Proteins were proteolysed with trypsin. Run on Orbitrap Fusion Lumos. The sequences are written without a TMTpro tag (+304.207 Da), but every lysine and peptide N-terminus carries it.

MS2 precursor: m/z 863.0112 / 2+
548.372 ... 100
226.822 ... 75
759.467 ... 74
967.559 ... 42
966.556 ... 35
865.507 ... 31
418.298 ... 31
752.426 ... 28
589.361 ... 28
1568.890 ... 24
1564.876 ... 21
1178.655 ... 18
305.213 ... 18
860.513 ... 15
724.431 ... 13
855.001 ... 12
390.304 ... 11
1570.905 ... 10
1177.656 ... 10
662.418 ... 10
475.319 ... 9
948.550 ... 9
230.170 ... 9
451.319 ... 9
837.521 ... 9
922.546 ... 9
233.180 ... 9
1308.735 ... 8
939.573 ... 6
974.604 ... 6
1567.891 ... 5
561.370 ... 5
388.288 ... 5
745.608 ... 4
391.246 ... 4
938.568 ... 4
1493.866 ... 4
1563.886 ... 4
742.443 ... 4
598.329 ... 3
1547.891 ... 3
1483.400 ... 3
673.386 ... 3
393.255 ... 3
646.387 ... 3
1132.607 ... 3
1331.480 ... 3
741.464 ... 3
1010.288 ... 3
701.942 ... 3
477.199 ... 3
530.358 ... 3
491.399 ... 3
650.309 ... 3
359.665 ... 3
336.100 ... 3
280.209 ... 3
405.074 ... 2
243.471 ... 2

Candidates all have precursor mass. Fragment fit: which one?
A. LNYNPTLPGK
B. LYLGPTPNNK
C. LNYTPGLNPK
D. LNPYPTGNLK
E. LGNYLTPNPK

Answer: E

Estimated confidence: 0.99
Assignments: 305.213 [cleaved tag]; 390.304 [a1]; 418.298 [b1]; 451.319 [y1]; 475.319 [b2]; 530.358 [y2-H2O]; 548.372 [y2]; 561.370 [a3]; 589.361 [b3]; 662.418 [y3]; 724.431 [a4]; 742.443 [y4-NH3]; 752.426 [b4]; 759.467 [y4]; 860.513 [y5]; 865.507 [b5]; 948.550 [b6-H2O]; 966.556 [b6]; 967.559 [b6 iso1]; 1177.656 [b8]